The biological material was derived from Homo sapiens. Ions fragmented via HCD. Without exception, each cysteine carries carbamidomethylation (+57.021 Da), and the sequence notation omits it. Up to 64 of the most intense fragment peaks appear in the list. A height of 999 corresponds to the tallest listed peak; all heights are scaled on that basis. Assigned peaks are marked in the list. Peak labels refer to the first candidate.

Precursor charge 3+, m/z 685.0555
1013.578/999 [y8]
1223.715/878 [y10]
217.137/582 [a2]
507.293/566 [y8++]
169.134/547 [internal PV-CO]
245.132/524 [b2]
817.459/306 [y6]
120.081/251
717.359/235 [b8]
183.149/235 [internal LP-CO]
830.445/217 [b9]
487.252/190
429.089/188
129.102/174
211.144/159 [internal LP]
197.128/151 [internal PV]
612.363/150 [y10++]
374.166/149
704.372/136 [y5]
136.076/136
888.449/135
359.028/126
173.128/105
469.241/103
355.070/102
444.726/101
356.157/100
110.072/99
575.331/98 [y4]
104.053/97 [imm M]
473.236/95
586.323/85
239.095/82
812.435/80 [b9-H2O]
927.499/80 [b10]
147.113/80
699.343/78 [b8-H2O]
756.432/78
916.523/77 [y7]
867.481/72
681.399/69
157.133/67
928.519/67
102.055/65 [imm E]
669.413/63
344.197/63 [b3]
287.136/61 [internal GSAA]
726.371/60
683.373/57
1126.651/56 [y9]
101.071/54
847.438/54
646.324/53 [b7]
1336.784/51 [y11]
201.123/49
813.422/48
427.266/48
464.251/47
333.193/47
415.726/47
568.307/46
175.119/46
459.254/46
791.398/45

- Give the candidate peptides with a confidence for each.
  LMVSGSAALPLPVLEKWKN (prob. 0.99)

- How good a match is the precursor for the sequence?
  Referenced to the computed m/z of 685.0553, the error is +0.2 ppm.